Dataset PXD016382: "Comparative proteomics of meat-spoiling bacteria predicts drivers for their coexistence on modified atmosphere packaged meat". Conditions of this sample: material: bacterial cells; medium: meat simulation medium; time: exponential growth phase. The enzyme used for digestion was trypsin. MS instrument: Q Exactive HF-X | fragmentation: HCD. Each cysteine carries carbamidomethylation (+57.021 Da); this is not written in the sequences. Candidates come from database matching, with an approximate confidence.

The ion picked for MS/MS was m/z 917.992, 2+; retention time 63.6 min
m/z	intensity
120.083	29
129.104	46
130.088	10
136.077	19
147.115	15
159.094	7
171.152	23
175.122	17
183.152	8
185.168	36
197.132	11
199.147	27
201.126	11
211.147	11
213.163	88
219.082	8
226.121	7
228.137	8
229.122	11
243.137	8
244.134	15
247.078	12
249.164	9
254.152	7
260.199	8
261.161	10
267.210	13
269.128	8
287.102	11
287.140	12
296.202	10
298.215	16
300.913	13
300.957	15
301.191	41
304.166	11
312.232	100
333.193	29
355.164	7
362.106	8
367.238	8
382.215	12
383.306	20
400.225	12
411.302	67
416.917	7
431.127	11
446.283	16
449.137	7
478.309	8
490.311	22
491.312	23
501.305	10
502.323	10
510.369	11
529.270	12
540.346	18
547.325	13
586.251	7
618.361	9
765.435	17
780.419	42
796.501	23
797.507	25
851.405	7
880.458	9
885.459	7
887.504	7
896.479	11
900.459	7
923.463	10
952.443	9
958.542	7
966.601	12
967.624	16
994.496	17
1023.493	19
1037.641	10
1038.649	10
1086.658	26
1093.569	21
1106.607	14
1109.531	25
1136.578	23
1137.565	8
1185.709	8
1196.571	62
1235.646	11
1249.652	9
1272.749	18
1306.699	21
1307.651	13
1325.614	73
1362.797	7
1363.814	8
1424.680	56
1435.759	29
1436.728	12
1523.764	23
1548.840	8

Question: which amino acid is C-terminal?
R = arginine.

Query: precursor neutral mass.
1833.969 Da [(m/z − 1.00728) × 2].

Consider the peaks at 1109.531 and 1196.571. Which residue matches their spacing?
The residue matching the gap of 87.040 is serine (S), residue mass 87.032.

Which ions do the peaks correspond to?
175.122 is y1 +R; 333.193 is y3 +SA; 446.283 is y4 +L; 547.325 is y5 +T; 618.361 is y6 +A; 765.435 is y7 +F; 880.458 is y8 +D; 994.496 is y9 +N; 1109.531 is y10 +D; 1196.571 is y11 +S; 1325.614 is y12 +E; 1424.680 is y13 +V; 1523.764 is y14 +V; 213.163 is b2 +VL; 312.232 is b3 +V; 411.302 is b4 +V; 510.369 is b5 +V; 185.168 is a2; 383.306 is a4; 298.215 is internal-VVV; 120.083 is immonium F

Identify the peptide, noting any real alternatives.
VLVVVESDNDFATLSAR, very high
Further peaks fit a co-eluting peptide: DMDSLSFAGIPVVSLPGK, 2+, precursor 916.99. Ions: 147.115 is y1; 247.078 is b2; 301.191 is y3; 362.106 is b3; 449.137 is b4; 796.501 is y8